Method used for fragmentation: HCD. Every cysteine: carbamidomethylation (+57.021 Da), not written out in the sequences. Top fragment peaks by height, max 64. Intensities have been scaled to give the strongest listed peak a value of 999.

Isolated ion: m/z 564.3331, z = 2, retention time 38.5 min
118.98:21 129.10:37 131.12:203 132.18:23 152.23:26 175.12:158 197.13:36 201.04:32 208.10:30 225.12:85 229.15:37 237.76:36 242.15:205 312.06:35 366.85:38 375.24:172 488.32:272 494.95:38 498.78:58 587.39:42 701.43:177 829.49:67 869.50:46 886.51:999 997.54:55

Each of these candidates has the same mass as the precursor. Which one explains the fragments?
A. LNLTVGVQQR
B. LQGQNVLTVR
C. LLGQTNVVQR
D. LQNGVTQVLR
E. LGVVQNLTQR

Answer B: LQGQNVLTVR. Totals of matched b and y ions: 1 for A, 8 for B, 1 for C, 3 for D and 1 for E.

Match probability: 99%
Labelled peaks: y8 at 886.51, y4 at 488.32, b2 at 242.15, y6 at 701.43, y3 at 375.24, y1 at 175.12, b2-NH3 at 225.12, y7 at 829.49, y9-H2O^2 at 498.78, y9-NH3 at 997.54, y5 at 587.39